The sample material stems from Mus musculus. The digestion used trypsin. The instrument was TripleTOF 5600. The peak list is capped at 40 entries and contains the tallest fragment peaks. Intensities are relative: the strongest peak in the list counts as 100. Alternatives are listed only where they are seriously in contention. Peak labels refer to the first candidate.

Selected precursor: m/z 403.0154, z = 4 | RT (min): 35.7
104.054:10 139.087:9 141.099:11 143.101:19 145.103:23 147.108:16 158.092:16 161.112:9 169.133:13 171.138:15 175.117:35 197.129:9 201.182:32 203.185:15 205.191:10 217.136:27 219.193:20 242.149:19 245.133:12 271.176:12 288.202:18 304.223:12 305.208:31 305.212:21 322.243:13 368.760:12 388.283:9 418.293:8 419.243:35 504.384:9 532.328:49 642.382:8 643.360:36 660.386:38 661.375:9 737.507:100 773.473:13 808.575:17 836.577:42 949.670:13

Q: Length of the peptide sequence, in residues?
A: 8 residues.

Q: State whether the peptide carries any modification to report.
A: The answer is yes: an iTRAQ 8-plex tag on the N-terminus and an iTRAQ 8-plex tag on K1.

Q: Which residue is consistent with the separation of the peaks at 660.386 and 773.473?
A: That is a gap of 113.087, so it matches leucine or isoleucine (L/I) (residue mass 113.084).

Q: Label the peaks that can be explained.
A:
104.054 Imm-M
158.092 y1-NH3
175.117 y1
217.136 int(LM-CO)
242.149 int(LQ)
245.133 int(LM)
271.176 y2-NH3
288.202 y2
305.212 intact tag
419.243 y3
532.328 y4
643.360 y5-NH3
660.386 y5
737.507 b1
773.473 y6
808.575 a2
836.577 b2
949.670 b3

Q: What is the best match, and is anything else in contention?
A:
1. [iTRAQ8plex]-K[iTRAQ8plex]VLQLMLR: 99%